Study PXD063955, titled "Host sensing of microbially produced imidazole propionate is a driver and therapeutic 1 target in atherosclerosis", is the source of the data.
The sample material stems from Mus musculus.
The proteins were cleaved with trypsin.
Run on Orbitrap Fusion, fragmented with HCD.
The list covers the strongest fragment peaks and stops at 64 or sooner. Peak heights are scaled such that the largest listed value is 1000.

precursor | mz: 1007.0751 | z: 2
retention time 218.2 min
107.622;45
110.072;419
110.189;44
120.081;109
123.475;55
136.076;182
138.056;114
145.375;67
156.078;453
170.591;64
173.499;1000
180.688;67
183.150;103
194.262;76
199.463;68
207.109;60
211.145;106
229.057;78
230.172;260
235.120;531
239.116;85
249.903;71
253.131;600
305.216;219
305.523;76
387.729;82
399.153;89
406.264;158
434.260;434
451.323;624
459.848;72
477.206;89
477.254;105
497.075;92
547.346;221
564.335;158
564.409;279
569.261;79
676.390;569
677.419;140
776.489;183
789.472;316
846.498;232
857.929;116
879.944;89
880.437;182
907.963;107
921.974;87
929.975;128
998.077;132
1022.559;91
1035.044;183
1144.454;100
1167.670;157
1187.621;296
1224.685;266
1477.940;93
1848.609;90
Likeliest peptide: (tmtpro)-EIELGPEDYVIK(tmtpro) (99%)
Modifications: a TMTpro tag on the N-terminus and a TMTpro tag on K12
Monoisotopic mass: 2012.1327 Da
Precursor error: +1.5 ppm
Share of listed intensity explained: 38%
Backbone bonds with an ion: 8 of 11
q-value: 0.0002
Protein: Mitotic checkpoint serine/threonine-protein kinase BUB1 beta (Bub1b, Q9Z1S0)
Position in protein: 747-758
Taxon: Mus musculus
Order taken from the database: P6-D8, Y9-V10
Annotated peaks: 136.08 immonium Y, 305.22 tag ion, 399.15 int. GPED, 406.26 a1, 434.26 b1, 451.32 y1, 547.35 b2, 564.41 y2, 676.39 b3, 789.47 b4, 846.50 b5, 998.08 p-H2O++, 1167.67 y7, 1187.62 b8, 1224.69 y8